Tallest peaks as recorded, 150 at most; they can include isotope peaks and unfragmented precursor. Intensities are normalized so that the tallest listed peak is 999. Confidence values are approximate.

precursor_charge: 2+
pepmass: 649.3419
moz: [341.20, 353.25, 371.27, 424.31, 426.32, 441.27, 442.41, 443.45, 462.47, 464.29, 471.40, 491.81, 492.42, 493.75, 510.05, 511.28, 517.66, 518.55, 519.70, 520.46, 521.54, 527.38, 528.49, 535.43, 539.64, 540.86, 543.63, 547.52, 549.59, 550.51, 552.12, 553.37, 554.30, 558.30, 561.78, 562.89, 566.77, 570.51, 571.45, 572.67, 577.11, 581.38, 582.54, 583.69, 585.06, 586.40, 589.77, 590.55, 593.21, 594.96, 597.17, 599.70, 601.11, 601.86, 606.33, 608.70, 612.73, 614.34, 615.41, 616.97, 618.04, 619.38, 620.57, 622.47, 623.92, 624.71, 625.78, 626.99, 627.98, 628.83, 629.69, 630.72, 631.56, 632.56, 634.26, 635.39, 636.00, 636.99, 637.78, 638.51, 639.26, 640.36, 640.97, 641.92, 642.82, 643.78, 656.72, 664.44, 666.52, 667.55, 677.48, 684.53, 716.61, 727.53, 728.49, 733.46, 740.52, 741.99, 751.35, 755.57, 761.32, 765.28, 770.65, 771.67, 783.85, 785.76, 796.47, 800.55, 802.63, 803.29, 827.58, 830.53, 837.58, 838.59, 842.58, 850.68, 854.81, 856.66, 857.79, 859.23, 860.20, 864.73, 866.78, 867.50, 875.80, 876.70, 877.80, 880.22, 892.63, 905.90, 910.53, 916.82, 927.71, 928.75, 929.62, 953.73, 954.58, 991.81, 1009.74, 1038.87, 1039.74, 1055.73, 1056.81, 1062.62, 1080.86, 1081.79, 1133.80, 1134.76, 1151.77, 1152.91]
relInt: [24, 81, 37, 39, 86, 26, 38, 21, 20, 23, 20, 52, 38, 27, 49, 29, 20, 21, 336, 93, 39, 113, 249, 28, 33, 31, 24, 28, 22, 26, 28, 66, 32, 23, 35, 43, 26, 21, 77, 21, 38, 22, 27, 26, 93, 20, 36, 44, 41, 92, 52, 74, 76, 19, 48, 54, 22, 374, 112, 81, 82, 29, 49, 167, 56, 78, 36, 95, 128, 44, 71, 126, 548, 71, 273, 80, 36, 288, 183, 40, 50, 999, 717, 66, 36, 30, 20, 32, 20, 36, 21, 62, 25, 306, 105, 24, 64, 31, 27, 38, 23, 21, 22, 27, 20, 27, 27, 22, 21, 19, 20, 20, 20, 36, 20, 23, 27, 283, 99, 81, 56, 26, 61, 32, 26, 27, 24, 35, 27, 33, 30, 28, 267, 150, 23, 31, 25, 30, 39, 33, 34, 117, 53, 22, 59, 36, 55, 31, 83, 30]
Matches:
#1 EIQAELSTHAAK (prob. 99%)
Theoretical neutral mass: 1296.6674 Da
Matched intensity: 39%
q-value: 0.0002
Taxon: Selaginella moellendorffii
Measured neutral mass: 1296.669 Da
Marked peaks:
353.25  b3-18
371.27  b3
424.31  b4-18
426.32  y4
442.41  b4
519.70  y10-18^2
527.38  y5
528.49  y10^2
553.37  b5-18
571.45  b5
585.06  y11^2
614.34  y6
615.41  y6 iso1
640.36  precursor-18^2
666.52  b6-18
684.53  b6
727.53  y7
728.49  y7 iso1
856.66  y8
857.79  y8 iso1
927.71  y9
928.75  y9 iso1
1055.73  y10
1056.81  y10 iso1
1151.77  b11
1152.91  b11 iso1

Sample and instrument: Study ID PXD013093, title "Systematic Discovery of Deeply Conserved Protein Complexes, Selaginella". Species: Selaginella moellendorffii. Experimental condition: run type: fraction series; material: green tissue; extract: native protein extract, size exclusion chromatography; fraction: SEC fraction 06. Digestion of the proteins employed trypsin. Source instrument: Orbitrap Fusion Lumos. Fragment m/z values are accurate only to about 0.5.